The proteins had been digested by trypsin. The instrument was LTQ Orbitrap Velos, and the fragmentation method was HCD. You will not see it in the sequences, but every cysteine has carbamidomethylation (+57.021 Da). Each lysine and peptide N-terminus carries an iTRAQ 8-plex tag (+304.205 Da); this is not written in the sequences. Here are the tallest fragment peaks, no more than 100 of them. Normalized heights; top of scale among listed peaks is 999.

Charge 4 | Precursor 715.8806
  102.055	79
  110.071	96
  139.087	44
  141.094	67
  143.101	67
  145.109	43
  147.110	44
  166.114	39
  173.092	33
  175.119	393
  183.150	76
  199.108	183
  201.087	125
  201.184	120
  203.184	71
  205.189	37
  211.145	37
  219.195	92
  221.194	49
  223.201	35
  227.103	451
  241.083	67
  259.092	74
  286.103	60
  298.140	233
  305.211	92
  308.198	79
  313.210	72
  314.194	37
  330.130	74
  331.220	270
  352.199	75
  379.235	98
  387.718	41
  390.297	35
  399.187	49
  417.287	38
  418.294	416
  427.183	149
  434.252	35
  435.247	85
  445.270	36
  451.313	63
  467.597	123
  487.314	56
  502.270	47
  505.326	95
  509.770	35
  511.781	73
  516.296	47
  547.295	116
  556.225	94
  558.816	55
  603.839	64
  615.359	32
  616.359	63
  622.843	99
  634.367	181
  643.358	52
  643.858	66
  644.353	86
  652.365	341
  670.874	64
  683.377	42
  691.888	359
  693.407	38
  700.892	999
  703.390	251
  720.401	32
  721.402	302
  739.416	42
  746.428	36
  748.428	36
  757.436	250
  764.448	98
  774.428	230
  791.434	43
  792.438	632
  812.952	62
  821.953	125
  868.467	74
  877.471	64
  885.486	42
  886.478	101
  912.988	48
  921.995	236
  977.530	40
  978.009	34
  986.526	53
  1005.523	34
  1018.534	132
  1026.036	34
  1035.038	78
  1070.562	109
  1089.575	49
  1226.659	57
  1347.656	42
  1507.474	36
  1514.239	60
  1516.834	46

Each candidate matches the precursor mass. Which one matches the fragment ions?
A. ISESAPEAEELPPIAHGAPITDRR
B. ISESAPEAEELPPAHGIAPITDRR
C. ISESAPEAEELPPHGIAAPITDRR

A, peptide ISESAPEAEELPPIAHGAPITDRR. b and y ions matched to peaks: 26 for A, 24 for B and 24 for C.

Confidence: 99%
Annotated peaks: 102.055 E immonium, 110.071 H immonium, 166.114 y(2)++, 173.092 EA-CO internal, 175.119 y(1), 183.150 LP-CO internal, 199.108 PE-CO internal, 201.087 EA internal, 211.145 LP internal, 227.103 PE internal, 241.083 EE-H2O internal, 259.092 EE internal, 298.140 APE internal, 305.211 tag ion, 308.198 LPP internal, 313.210 y(2)-H2O, 314.194 y(2)-NH3, 330.130 EAE internal, 331.220 y(2), 379.235 PPIA internal, 390.297 a(1), 418.294 b(1), 427.183 PEAE internal, 435.247 y(12)+++, 467.597 y(13)+++, 487.314 b(2)-H2O, 505.326 b(2), 511.781 y(9)++, 516.296 PPIAH internal, 547.295 y(4), 556.225 PEAEE internal, 603.839 y(11)++, 616.359 b(3)-H2O, 634.367 b(3), 643.358 y(5)-NH3, 643.858 y(12)-NH3++, 644.353 y(12)-NH3++ iso1, 652.365 y(12)++, 691.888 y(13)-H2O++, 693.407 a(4), 700.892 y(13)++, 703.390 b(4)-H2O, 721.402 b(4), 739.416 y(6)-H2O, 748.428 y(14)-H2O++, 757.436 y(6), 764.448 a(5), 774.428 b(5)-H2O, 792.438 b(5), 812.952 y(15)-H2O++, 821.953 y(15)++, 868.467 y(8)-NH3, 877.471 y(16)-H2O++, 885.486 y(8), 886.478 y(16)++, 912.988 y(17)-H2O++, 921.995 y(17)++, 978.009 y(18)-NH3++, 986.526 y(18)++, 1005.523 y(9)-NH3, 1018.534 b(7), 1026.036 y(19)-H2O++, 1035.038 y(19)++, 1070.562 y(20)++, 1089.575 b(8), 1347.656 b(10)